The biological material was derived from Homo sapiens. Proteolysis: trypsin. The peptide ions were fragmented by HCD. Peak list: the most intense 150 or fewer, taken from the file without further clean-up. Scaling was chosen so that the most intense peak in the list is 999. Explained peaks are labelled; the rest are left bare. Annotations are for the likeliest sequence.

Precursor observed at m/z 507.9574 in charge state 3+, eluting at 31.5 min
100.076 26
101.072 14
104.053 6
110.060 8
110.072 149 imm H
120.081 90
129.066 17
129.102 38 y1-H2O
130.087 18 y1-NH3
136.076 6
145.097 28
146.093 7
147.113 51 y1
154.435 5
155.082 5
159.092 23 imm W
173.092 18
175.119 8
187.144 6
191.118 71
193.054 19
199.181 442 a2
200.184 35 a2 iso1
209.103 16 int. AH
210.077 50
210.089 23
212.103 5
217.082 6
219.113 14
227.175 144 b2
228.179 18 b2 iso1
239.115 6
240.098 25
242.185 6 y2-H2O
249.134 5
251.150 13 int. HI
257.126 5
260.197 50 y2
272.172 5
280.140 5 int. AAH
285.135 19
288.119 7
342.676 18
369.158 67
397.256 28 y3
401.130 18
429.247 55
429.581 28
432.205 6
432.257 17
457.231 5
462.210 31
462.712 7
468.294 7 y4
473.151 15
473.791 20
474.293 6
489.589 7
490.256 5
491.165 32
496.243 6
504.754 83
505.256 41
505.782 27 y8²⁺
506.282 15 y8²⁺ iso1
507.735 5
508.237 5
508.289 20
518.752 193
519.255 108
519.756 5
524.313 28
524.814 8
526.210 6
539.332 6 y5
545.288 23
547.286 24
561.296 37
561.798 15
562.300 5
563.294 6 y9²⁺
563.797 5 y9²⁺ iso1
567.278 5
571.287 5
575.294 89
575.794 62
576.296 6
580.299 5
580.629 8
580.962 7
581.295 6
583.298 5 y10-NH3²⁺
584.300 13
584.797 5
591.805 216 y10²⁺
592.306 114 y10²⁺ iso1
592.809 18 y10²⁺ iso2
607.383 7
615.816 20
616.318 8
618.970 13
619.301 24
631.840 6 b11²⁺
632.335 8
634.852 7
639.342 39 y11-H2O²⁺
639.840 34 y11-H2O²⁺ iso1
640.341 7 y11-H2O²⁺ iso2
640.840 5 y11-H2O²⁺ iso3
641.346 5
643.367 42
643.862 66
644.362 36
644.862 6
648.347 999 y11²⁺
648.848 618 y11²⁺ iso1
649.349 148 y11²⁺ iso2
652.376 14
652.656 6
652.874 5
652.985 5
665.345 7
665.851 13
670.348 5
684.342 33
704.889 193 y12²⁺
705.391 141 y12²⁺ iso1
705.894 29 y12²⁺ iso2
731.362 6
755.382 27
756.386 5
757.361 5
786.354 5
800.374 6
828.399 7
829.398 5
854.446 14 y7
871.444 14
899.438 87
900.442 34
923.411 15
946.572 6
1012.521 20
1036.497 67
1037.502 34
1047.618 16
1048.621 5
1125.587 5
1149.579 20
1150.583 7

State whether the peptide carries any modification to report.
No, none to report.

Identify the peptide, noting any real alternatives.
  IIIGDREWAAHIK 99%

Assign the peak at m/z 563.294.
mz=563.294; ion=y9²⁺; description=the last 9 residues (DREWAAHIK), charge 2+